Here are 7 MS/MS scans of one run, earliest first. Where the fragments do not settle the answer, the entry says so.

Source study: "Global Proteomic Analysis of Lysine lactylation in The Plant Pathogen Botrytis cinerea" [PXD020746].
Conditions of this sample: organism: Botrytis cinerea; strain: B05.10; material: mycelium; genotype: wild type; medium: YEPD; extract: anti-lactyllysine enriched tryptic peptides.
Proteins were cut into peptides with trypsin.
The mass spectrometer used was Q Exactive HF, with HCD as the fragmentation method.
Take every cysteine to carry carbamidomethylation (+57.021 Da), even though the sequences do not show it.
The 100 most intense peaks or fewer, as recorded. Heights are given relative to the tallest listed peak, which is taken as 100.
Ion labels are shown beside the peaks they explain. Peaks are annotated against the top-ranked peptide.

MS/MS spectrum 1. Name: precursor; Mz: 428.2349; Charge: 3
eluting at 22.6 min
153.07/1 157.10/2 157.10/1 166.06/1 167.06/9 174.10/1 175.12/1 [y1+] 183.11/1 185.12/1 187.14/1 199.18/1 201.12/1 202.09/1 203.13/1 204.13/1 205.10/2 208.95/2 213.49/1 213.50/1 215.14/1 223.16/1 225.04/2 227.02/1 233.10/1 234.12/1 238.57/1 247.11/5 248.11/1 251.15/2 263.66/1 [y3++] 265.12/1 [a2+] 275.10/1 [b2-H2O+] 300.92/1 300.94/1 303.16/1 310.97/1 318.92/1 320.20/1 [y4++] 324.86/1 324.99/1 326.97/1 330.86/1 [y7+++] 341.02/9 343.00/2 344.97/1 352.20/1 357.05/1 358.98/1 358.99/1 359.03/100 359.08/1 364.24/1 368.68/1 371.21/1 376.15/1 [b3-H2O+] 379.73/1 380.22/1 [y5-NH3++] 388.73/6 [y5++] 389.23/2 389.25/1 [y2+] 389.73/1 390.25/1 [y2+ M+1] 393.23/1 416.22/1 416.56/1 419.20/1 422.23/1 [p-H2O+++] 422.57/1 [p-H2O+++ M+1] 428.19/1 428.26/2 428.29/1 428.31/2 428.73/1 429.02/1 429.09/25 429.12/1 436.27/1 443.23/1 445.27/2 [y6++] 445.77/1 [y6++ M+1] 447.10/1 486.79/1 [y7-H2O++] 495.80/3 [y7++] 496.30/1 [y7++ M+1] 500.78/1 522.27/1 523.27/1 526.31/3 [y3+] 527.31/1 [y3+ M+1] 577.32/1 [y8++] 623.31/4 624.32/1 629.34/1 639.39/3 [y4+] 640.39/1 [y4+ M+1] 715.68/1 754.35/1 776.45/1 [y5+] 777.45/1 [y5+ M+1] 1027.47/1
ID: EYTIHLHK(hib)R [tentative]
Neutral mass: 1281.683 Da

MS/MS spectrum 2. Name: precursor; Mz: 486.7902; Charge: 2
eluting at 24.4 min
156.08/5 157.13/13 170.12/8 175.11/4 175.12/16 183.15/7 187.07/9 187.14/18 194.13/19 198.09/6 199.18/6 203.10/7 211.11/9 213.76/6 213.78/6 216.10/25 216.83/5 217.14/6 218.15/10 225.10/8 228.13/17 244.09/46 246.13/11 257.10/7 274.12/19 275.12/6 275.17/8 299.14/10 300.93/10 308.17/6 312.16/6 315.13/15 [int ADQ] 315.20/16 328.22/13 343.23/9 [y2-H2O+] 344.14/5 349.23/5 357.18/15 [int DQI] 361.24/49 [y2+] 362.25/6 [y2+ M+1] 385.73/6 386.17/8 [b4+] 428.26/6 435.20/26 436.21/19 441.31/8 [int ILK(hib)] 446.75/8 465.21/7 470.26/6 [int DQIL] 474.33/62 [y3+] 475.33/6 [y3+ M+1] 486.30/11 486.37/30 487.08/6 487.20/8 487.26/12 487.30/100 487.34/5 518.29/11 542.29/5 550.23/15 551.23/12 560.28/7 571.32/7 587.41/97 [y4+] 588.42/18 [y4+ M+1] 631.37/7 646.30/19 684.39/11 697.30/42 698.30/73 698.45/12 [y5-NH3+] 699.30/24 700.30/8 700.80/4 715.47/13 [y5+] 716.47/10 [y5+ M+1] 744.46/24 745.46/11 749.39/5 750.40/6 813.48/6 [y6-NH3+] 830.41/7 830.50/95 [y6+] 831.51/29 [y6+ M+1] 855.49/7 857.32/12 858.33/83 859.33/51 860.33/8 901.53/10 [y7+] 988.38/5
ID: AADQILK(hib)K [fairly confident]
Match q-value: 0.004
Neutral mass: 971.566 Da

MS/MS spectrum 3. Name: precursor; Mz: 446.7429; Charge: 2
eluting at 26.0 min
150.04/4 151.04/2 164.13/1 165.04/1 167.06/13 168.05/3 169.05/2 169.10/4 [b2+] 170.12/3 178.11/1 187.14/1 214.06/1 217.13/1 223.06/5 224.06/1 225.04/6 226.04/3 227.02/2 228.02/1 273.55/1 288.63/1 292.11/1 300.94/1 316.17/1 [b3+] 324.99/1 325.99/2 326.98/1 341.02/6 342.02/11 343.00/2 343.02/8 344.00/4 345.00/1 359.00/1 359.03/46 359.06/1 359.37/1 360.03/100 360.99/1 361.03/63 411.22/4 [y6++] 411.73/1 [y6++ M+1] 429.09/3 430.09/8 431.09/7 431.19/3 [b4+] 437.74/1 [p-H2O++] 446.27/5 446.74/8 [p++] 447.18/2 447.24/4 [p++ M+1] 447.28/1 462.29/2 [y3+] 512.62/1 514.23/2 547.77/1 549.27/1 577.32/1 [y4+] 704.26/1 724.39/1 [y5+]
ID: APFDK(hib)TK [doubtful] or APFDKTK(hib) [doubtful]
Localization is not certain.
Neutral mass: 891.471 Da

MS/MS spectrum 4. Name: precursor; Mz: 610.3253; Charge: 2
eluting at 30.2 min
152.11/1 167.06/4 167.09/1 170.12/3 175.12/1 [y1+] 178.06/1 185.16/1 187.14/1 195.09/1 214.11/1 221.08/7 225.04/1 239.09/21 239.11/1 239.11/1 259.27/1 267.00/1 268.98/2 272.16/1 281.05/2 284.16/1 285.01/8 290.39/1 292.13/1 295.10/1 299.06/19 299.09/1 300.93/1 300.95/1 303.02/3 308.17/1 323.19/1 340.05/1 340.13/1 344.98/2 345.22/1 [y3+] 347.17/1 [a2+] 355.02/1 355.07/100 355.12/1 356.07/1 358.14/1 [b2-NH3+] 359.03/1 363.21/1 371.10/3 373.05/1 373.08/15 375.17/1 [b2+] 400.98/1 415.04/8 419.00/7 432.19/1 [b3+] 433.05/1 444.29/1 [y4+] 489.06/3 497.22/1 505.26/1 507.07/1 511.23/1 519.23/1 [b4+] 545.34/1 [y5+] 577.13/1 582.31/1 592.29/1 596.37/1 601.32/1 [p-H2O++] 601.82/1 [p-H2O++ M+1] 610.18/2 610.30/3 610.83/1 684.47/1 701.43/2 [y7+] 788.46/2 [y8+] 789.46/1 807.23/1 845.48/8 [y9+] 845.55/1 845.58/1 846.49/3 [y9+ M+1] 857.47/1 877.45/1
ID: CK(hib)GSGVTVGLR [tentative]
Neutral mass: 1218.636 Da

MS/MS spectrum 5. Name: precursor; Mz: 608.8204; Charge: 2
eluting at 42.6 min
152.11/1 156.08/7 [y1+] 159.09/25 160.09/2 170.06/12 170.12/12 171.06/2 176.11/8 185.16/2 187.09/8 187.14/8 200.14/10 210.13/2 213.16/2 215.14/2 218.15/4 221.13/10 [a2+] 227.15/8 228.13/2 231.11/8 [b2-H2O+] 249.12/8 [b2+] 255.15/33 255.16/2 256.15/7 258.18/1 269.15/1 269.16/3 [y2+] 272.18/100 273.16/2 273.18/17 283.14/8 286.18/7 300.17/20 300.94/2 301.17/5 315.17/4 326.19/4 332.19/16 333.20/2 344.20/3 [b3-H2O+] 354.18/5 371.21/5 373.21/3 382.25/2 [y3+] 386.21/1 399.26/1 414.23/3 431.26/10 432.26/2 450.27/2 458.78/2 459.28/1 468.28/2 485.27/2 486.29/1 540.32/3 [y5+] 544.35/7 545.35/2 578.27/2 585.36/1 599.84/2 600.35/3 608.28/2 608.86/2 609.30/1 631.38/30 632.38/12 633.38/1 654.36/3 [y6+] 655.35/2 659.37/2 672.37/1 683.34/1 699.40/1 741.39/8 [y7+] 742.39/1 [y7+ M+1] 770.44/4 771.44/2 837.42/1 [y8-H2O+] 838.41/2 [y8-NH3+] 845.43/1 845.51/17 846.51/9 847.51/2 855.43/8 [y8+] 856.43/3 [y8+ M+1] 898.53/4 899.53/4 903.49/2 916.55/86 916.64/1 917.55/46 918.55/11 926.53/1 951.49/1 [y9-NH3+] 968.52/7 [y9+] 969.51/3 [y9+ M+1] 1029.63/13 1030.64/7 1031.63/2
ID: FTLNSNSALLH [fairly confident]
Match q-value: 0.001
Neutral mass: 1215.626 Da

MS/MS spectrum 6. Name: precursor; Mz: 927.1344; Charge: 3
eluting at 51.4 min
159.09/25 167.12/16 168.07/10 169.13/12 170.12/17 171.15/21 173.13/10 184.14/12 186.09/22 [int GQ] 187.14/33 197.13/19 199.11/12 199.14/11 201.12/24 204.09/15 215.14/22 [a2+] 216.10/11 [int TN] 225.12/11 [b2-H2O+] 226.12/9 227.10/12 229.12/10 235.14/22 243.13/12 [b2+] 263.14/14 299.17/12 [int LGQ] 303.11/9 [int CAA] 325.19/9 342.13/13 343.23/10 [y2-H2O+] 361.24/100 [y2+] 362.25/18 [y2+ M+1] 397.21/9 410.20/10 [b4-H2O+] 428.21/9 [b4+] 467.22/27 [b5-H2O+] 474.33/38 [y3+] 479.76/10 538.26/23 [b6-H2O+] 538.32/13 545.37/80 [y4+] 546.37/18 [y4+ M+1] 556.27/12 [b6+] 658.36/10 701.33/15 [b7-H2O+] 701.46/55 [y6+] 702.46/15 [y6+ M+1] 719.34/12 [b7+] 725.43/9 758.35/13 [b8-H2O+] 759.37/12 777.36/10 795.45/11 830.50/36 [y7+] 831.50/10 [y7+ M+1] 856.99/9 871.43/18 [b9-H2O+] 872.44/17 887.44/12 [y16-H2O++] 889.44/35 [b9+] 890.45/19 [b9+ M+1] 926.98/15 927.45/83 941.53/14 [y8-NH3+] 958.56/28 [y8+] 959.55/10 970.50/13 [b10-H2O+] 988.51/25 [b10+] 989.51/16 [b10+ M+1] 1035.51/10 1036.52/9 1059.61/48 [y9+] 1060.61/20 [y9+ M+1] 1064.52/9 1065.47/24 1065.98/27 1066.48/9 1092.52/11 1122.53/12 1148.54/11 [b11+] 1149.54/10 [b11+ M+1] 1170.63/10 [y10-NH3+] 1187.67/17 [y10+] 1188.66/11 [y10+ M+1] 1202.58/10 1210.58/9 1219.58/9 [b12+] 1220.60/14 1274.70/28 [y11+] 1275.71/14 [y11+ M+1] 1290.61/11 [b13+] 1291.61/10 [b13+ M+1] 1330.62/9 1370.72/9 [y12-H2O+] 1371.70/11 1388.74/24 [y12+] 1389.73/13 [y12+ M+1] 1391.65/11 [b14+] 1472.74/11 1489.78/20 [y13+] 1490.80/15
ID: ELGQGAYGIVCAATNSQTQEGVAIK(hib)K [fairly confident]
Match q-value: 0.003
Neutral mass: 2778.381 Da

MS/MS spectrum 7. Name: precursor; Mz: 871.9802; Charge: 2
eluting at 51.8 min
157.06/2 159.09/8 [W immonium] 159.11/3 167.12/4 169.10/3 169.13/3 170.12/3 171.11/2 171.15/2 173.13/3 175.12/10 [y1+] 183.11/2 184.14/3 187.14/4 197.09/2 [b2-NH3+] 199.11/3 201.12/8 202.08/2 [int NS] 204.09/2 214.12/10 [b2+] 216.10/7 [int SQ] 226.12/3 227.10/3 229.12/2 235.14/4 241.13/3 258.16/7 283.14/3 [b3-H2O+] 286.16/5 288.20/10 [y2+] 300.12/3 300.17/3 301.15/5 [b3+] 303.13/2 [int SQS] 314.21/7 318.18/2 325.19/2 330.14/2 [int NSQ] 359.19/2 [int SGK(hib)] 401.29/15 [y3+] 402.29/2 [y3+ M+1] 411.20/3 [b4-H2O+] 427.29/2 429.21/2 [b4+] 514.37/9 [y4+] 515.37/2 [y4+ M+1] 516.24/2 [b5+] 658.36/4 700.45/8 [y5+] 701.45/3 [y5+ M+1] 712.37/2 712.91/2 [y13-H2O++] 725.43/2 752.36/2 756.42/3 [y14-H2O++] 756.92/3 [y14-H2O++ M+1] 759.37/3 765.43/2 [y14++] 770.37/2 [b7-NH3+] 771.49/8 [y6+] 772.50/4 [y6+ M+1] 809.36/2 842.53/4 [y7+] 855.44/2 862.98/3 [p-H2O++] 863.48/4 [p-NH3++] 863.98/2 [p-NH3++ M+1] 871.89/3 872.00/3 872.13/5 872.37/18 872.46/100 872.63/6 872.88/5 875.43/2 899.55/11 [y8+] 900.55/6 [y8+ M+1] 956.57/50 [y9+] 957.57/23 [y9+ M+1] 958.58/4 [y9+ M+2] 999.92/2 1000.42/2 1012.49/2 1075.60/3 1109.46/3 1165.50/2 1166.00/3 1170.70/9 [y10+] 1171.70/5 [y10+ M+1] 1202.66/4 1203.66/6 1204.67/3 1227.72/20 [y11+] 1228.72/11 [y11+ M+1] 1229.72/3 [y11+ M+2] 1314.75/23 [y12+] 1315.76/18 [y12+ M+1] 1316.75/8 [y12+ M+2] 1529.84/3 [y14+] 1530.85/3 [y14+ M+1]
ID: VNSQSGK(hib)GGAAWIILR [fairly confident]
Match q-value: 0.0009
Neutral mass: 1741.946 Da